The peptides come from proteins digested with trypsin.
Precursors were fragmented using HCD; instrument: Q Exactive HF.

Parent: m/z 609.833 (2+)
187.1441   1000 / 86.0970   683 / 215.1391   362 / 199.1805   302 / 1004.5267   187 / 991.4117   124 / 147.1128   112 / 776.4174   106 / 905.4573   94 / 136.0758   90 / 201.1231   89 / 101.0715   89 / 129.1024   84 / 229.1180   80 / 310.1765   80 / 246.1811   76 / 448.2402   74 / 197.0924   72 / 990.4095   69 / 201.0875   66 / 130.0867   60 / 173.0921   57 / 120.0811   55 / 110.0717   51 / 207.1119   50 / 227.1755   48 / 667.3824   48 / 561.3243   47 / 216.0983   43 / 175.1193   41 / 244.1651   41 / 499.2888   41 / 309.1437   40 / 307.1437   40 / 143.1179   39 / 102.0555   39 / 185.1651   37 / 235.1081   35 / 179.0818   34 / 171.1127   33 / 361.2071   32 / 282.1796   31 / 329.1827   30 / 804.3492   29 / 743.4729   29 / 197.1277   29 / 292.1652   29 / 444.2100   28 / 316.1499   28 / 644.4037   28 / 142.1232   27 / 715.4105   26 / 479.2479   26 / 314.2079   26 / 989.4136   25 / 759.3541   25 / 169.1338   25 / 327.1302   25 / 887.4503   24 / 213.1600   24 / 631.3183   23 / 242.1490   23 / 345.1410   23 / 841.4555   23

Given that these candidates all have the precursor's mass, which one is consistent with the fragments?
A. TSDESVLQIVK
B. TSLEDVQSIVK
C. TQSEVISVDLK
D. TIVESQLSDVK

D.

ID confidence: 0.99
Ions assigned: 147.1128 [y1] | 246.1811 [y2] | 361.2071 [y3] | 448.2402 [y4] | 561.3243 [y5] | 776.4174 [y7] | 905.4573 [y8] | 1004.5267 [y9] | 215.1391 [b2] | 314.2079 [b3] | 129.1024 [y1-H2O] | 130.0867 [y1-NH3] | 887.4503 [y8-H2O] | 197.1277 [b2-H2O] | 187.1441 [a2] | 185.1651 [int. IV-CO] | 201.1231 [int. LS] | 213.1600 [int. IV] | 216.0983 [int. SQ] | 229.1180 [int. VE] | 242.1490 [int. QL] | 316.1499 [int. VES] | 327.1302 [int. ESQ-H2O] | 329.1827 [int. SQL] | 345.1410 [int. ESQ] | 444.2100 [int. VESQ] | 86.0970 [imm(L/I)] | 101.0715 [imm(Q)] | 102.0555 [imm(E)]